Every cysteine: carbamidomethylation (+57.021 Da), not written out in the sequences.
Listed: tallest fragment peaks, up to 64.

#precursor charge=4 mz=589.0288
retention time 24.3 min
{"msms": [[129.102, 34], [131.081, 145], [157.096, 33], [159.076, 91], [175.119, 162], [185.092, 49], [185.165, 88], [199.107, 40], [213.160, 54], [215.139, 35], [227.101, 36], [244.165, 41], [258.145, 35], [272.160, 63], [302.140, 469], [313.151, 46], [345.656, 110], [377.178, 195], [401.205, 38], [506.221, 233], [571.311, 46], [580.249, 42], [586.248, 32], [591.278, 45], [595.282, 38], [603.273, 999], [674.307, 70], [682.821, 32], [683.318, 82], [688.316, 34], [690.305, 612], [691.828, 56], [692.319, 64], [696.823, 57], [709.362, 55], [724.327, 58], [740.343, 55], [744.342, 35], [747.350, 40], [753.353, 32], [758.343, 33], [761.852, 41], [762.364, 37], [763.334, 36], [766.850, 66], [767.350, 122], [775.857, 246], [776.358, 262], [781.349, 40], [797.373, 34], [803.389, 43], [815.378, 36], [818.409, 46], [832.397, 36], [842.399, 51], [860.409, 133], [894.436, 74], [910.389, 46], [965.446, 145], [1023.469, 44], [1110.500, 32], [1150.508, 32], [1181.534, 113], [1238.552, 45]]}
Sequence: SAIEGEHKEEAPSQGLSPESDR
Estimated confidence: 99%
PTMs: none; Monoisotopic mass: 2352.0830 Da; Precursor error: +1.3 ppm; Matched intensity: 78%; Cleavages seen: 14 of 21
Ion assignments: 131.081: a2+ | 157.096: internal PS-CO | 159.076: b2+ | 175.119: y1+ | 185.092: internal PS | 199.107: internal PE-CO | 227.101: internal PE | 244.165: a3+ | 258.145: internal KE | 272.160: b3+ | 302.140: y5++ | 313.151: internal PSQ | 345.656: y6++ | 377.178: y3+ | 401.205: b4+ | 506.221: y4+ | 586.248: y5-NH3+ | 591.278: b11++ | 603.273: y5+ | 674.307: b13-H2O++ | 683.318: b13++ | 690.305: y6+ | 724.327: b7+ | 747.350: b14++ | 766.850: b15-H2O++ | 767.350: b15-NH3++ | 775.857: b15++ | 776.358: b15++ isotope | 803.389: y7+ | 832.397: b16++ | 842.399: y8-H2O+ | 860.409: y8+ | 1023.469: b20-H2O++ | 1110.500: b10+ | 1181.534: b11+

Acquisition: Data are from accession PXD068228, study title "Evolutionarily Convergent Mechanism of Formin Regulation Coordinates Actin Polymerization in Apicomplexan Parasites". Source organism: Toxoplasma gondii ME49. Experimental condition: strain: ME49; extract: in-gel tryptic digest. The digesting enzyme was trypsin. Run on Orbitrap Eclipse.